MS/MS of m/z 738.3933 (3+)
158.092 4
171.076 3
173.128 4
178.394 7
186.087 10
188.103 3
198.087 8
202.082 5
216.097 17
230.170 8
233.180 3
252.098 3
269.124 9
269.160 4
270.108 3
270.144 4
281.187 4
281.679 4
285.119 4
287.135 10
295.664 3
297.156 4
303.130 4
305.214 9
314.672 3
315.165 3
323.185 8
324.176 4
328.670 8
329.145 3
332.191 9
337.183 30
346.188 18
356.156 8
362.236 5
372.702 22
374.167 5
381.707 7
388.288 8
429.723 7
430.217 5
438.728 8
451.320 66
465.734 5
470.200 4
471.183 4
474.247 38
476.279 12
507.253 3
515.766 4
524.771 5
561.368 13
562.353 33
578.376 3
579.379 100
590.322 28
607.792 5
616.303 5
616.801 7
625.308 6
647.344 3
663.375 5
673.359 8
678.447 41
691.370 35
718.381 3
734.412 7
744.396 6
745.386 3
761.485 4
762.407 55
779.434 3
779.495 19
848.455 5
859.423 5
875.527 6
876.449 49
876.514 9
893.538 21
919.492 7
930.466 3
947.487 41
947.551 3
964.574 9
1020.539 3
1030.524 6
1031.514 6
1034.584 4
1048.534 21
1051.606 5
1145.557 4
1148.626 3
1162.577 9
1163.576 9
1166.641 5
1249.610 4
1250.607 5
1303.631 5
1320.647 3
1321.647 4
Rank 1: [+304.2071]-GNNTANATNSANTVQK[+304.2071] (confidence 0.99)
Chemical formula: C78[13C]14H155N25[15N]4O33; Calculated monoisotopic mass: 2212.1693 Da; Mass error: -5.1 ppm; Intensity explained: 72%; Protein match: Suppressor protein STM1 (STM1, P39015); Organism: Saccharomyces cerevisiae; Measured neutral mass: 2212.158 Da
Marked peaks: 158.092 [internal AN-CO], 186.087 [internal AN], 188.103 [internal NT-CO], 198.087 [internal NT-H2O], 202.082 [internal NS], 216.097 [internal NT], 269.124 [internal NTA-H2O], 281.679 [y2-NH3++], 285.119 [internal TNS-H2O], 287.135 [internal NTA], 297.156 [internal NTV-H2O], 303.130 [internal TNS], 305.214 [tag ion], 315.165 [internal NTV], 362.236 [b1], 374.167 [internal ATNS], 451.320 [y1], 476.279 [b2], 561.368 [y2-H2O], 562.353 [y2-NH3], 579.379 [y2], 590.322 [b3], 663.375 [a4], 673.359 [b4-H2O], 678.447 [y3], 691.370 [b4], 734.412 [a5], 744.396 [b5-H2O], 745.386 [b5-NH3], 761.485 [y4-H2O], 762.407 [b5], 779.495 [y4], 848.455 [a6], 859.423 [b6-NH3], 875.527 [y5-H2O], 876.449 [b6], 876.514 [y5-NH3], 893.538 [y5], 919.492 [a7], 930.466 [b7-NH3], 947.487 [b7], 947.551 [y6-NH3], 964.574 [y6], 1020.539 [a8], 1030.524 [b8-H2O], 1031.514 [b8-NH3], 1034.584 [y7-NH3], 1048.534 [b8], 1051.606 [y7], 1145.557 [b9-NH3], 1148.626 [y8-NH3], 1162.577 [b9], 1163.576 [b9 13C], 1249.610 [b10], 1250.607 [b10 13C], 1303.631 [b11-NH3], 1320.647 [b11], 1321.647 [b11 13C]

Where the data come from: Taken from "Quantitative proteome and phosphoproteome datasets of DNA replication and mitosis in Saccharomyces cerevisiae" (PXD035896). Sample from Saccharomyces cerevisiae. Sample details: strain: W303; material: cells; genotype: wild type; medium: YEPD (yeast extract, peptone, glucose); method: TMT isobaric labelling. Enzymatic digestion was performed using trypsin. Fragmentation type: HCD.